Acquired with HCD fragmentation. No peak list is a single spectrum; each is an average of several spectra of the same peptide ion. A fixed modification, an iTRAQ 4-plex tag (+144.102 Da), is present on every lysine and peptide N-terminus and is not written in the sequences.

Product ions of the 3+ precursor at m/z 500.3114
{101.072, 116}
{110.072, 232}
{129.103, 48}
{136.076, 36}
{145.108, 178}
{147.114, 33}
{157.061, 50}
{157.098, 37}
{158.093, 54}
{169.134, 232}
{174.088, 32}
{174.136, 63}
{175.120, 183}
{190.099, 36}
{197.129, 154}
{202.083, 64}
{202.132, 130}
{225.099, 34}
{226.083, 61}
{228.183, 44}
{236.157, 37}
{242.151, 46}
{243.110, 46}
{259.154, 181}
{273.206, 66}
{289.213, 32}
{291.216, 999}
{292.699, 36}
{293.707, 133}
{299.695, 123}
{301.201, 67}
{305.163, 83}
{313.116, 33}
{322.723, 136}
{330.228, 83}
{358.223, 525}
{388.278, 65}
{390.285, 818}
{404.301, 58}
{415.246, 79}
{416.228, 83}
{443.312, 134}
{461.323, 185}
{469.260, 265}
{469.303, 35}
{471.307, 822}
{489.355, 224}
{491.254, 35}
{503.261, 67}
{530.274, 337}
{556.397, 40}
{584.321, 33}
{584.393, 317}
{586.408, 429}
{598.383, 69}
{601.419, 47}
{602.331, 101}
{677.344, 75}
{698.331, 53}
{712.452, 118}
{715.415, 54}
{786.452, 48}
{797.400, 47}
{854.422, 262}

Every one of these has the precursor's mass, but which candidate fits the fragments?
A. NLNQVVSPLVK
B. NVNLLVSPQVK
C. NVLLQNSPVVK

Answer C: NVLLQNSPVVK.

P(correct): 99%
Assigned peaks:
mz,ion
101.072,Imm-Q
145.108,whole tag
169.134,int. PV-CO
174.088,int. NS-CO
197.129,int. PV
202.083,int. NS
242.151,int. LQ
243.110,int. QN
259.154,b1
273.206,y1-H2O
291.216,y1
293.707,y4^2
330.228,a2
358.223,b2
390.285,y2
443.312,a3
471.307,b3
489.355,y3
556.397,a4
584.393,b4
586.408,y4
712.452,b5